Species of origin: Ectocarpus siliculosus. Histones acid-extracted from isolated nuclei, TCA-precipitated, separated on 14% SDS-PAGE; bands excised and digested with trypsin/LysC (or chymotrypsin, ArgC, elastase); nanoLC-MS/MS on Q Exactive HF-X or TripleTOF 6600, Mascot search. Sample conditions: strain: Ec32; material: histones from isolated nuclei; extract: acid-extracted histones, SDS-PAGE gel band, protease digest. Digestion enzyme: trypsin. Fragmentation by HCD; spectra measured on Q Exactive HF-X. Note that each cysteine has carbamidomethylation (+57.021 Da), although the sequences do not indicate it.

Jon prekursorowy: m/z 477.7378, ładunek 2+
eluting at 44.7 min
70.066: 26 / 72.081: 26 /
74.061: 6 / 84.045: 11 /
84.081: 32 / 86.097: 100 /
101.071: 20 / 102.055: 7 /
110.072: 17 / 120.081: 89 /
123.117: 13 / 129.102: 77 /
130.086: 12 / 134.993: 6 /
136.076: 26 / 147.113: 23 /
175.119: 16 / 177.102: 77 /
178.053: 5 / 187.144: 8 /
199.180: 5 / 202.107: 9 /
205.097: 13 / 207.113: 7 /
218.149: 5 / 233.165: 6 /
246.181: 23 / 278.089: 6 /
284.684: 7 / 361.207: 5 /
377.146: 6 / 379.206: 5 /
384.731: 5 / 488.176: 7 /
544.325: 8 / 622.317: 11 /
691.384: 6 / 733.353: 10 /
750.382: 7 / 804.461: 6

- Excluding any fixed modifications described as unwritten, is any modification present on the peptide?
  No, there is none to report.

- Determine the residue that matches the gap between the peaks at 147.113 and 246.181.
  Taking the difference yields 99.068, in agreement with valine (V), residue mass 99.068.

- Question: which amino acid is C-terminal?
  Lysine (K).

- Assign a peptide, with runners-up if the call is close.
  - GFQNFDVK, high, 99%

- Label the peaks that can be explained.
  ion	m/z
y1	147.113
y2	246.181
y3	361.207
y5	622.317
y6	750.382
b2	205.097
y1-H2O	129.102
y1-NH3	130.086
y6-NH3	733.353
a2	177.102
int. NFD	377.146
Imm-V	72.081
Imm-Q-NH3	84.045
Imm-K-NH3	84.081
Imm-Q	101.071
Imm-F	120.081

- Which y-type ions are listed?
  y1, y2, y3, y5 and y6.

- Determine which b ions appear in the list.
  b2.

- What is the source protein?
  Plastid lipid-associated protein/fibrillin conserved domain-containing protein (Esi_0026_0121, D8LJM8), residues 155 to 162.